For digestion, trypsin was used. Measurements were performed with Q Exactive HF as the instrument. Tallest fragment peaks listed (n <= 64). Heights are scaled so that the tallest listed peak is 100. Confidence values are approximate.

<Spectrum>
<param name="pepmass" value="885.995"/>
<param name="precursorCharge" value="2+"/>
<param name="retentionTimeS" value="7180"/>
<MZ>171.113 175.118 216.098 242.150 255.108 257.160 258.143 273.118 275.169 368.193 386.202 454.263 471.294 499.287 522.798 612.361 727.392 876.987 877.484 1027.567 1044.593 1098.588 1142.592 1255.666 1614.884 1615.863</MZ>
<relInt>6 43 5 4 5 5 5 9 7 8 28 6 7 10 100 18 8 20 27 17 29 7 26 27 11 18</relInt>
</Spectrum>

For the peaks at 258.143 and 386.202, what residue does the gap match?
gap=128.059; residue=glutamine (Q); residue mass=128.059

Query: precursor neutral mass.
1769.975 Da [(m/z − 1.00728) × 2].

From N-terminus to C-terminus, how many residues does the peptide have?
It contains 16 residues.

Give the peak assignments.
ion	m/z
b2	171.113
y1	175.118
SQ internal	216.098
QI internal	242.150
GSQ-H2O internal	255.108
b3	258.143
GSQ internal	273.118
b4-H2O	368.193
b4	386.202
a5	471.294
b5	499.287
y9++	522.798
b6	612.361
b7	727.392
precursor-H2O++	876.987
precursor-NH3++	877.484
y9-NH3	1027.567
y9	1044.593
b11	1142.592
y11-NH3	1255.666

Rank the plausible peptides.
IGSQIIDSSLQGQLRR
Estimated confidence: confident
Close rivals: n/a